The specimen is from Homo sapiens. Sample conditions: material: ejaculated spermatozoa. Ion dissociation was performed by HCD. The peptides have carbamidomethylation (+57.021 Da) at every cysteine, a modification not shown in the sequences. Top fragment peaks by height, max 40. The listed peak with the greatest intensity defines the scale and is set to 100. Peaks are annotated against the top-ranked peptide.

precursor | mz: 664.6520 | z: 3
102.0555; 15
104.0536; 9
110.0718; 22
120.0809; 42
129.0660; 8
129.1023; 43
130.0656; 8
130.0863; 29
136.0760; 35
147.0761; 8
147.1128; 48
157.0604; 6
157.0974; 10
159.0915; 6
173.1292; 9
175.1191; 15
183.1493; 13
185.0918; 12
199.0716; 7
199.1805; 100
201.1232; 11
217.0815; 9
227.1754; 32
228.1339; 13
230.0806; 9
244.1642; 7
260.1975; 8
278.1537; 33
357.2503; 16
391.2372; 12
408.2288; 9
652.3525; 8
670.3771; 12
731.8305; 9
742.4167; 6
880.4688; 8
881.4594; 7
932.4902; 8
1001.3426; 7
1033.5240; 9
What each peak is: y1 +K = 147.1128, y2 +M = 278.1537, y3 +L = 391.2372, y5 +NF = 652.3525, y7 +DI = 880.4688, y13^2 = 731.8305, b2 +LL = 227.1754, y1-H2O = 129.1023, y1-NH3 = 130.0863, a2 = 199.1805, internal LS-CO = 173.1292, internal SE-H2O = 199.0716, internal LS = 201.1232, internal SE = 217.0815, internal IN = 228.1339, immonium E = 102.0555, immonium M = 104.0536, immonium H = 110.0718, immonium F = 120.0809
Candidates: {"LLSSEGGSDEHDINFLMK": "90%"}
Modified residues: none
Calculated monoisotopic mass: 1990.9306 Da
Intensity explained: 68%
Protein: Angiotensin-converting enzyme (ACE, P12821)
Position in protein: 1037-1054
Taxon: Homo sapiens
Precursor neutral mass: 1990.934 Da